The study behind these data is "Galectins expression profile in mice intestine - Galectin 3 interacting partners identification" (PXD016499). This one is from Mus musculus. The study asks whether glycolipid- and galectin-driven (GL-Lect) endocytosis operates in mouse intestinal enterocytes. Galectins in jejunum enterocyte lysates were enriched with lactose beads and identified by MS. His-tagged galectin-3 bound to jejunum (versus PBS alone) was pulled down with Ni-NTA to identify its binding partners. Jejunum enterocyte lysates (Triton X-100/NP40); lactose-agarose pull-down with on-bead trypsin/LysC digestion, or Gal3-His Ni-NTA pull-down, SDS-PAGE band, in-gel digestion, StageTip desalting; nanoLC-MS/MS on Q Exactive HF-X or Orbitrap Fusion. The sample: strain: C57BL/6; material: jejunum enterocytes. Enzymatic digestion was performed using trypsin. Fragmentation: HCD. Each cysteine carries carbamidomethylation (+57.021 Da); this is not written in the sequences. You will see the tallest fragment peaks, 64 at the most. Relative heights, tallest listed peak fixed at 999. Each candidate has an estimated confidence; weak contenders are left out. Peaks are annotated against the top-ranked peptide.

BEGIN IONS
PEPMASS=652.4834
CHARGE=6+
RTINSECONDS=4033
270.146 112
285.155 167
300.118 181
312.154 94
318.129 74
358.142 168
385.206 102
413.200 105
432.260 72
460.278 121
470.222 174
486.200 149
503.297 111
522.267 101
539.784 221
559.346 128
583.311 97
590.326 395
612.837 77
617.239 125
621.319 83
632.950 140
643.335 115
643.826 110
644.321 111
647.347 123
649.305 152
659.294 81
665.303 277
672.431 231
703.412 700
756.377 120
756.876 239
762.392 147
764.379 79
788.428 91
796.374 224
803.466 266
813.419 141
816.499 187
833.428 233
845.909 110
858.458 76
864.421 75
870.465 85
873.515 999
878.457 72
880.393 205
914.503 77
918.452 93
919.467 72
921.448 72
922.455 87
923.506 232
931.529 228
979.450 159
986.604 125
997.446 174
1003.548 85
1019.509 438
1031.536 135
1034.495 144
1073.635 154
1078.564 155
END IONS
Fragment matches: 880.393 y14^2; 632.950 y15^3; 997.446 y16^2; 665.303 y16^3; 796.374 b14^2; 845.909 b15^2
Putative IDs:
* M(ox)EIVDHALHALTDEVIIPHSGWEREPNEDCKPR (weak, 60%)
* something unlisted (weak, 40%)
Neutral mass: 3908.857 Da
Apparently also in the isolation window: GVIDMGNSLIER [z=2] - 385.206 b4; 788.428 y7; 919.467 y8; 1034.495 y9